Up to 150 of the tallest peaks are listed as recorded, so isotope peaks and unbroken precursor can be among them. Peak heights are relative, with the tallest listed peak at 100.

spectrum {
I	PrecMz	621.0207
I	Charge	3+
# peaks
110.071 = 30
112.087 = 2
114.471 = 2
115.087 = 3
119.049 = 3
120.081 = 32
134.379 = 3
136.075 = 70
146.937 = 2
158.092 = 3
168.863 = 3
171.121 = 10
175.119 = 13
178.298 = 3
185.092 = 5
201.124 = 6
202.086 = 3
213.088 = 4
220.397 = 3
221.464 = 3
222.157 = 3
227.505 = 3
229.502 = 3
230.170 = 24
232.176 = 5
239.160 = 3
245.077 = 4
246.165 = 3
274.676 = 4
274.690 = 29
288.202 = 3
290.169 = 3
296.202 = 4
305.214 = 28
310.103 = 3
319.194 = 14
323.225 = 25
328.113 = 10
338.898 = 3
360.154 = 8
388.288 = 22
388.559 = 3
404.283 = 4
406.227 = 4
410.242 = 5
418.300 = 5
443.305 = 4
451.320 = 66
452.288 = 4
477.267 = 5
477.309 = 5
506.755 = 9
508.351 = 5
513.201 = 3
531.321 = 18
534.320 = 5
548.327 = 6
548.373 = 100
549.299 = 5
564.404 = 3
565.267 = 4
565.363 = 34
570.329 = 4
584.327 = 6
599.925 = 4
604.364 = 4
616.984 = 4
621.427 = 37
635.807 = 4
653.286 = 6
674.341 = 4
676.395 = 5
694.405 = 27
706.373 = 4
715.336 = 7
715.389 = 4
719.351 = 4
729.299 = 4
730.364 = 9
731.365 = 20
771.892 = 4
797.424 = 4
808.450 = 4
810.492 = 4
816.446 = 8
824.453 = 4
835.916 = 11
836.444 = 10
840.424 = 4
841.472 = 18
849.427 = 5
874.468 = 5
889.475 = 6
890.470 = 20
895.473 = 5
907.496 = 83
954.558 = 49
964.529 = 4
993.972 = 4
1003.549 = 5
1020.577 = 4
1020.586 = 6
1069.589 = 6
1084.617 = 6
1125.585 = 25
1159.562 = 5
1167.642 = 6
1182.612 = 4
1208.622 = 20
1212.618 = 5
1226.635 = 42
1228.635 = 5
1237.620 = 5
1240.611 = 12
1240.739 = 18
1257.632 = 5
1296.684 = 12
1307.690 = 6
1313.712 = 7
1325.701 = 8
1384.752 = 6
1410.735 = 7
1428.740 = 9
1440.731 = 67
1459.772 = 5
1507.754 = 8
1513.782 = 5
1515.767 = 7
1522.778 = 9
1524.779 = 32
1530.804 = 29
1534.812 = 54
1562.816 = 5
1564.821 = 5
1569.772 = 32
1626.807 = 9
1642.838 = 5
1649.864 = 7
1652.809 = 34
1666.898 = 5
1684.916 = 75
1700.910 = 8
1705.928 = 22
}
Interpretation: no peptide assigned

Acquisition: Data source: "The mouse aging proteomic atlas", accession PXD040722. The sample is from Mus musculus. Sample conditions: strain: C57BL/6J; genotype: wild type; mixed in run: ages 6, 15, 24 and 30 months. Protease: trypsin. The instrument used was Orbitrap Fusion Lumos.